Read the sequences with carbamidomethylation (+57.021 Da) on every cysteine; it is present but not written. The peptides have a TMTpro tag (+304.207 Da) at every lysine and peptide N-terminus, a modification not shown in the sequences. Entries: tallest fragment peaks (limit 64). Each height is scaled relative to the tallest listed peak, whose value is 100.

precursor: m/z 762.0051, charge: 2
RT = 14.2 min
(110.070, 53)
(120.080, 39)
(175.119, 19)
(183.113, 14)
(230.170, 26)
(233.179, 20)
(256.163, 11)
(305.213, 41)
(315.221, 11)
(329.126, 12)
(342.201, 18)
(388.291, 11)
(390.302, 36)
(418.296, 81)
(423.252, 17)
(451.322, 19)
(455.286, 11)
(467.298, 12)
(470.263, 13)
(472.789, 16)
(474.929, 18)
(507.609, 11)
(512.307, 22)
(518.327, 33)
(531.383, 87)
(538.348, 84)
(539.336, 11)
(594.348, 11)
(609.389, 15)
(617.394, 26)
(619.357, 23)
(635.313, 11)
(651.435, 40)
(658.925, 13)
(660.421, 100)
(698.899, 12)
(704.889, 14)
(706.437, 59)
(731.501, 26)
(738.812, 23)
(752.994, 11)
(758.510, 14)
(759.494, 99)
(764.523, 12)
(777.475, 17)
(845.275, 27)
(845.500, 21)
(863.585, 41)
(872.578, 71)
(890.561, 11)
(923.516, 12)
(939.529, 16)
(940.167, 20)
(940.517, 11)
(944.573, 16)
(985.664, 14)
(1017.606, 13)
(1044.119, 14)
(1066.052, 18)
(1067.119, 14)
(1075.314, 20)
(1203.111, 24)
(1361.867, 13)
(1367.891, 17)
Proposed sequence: LLEVLISK
Confidence in the match: very high, 99%
Other contenders: none found
Chemical formula: C59[13C]14H129N11[15N]4O18 | Explained intensity: 47% | Bond coverage: 7 of 7 | Stretches of unproven order: none
Interpreted peaks:
(110.070, 53) = ?
(120.080, 39) = ?
(175.119, 19) = ?
(183.113, 14) = ?
(230.170, 26) = ?
(233.179, 20) = ?
(256.163, 11) = ?
(305.213, 41) = intact tag
(315.221, 11) = ?
(329.126, 12) = ?
(342.201, 18) = int. LEV
(388.291, 11) = ?
(390.302, 36) = a1
(418.296, 81) = b1
(423.252, 17) = ?
(451.322, 19) = y1
(455.286, 11) = int. LEVL
(467.298, 12) = ?
(470.263, 13) = ?
(472.789, 16) = ?
(474.929, 18) = ?
(507.609, 11) = ?
(512.307, 22) = ?
(518.327, 33) = ?
(531.383, 87) = b2
(538.348, 84) = y2
(539.336, 11) = ?
(594.348, 11) = ?
(609.389, 15) = ?
(617.394, 26) = ?
(619.357, 23) = ?
(635.313, 11) = ?
(651.435, 40) = y3
(658.925, 13) = ?
(660.421, 100) = b3
(698.899, 12) = ?
(704.889, 14) = ?
(706.437, 59) = ?
(731.501, 26) = a4
(738.812, 23) = ?
(752.994, 11) = parent-H2O^2+
(758.510, 14) = ?
(759.494, 99) = b4
(764.523, 12) = y4
(777.475, 17) = ?
(845.275, 27) = ?
(845.500, 21) = ?
(863.585, 41) = y5
(872.578, 71) = b5
(890.561, 11) = ?
(923.516, 12) = ?
(939.529, 16) = ?
(940.167, 20) = ?
(940.517, 11) = ?
(944.573, 16) = ?
(985.664, 14) = b6
(1017.606, 13) = ?
(1044.119, 14) = ?
(1066.052, 18) = ?
(1067.119, 14) = ?
(1075.314, 20) = ?
(1203.111, 24) = ?
(1361.867, 13) = ?
(1367.891, 17) = ?

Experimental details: Sample from Homo sapiens. Sample details: run type: fraction series; material: spinal cord tissue; extract: high-pH reversed-phase peptide fraction; fraction: 43. enzyme=trypsin. Fragmentation: HCD; instrument: Orbitrap Astral.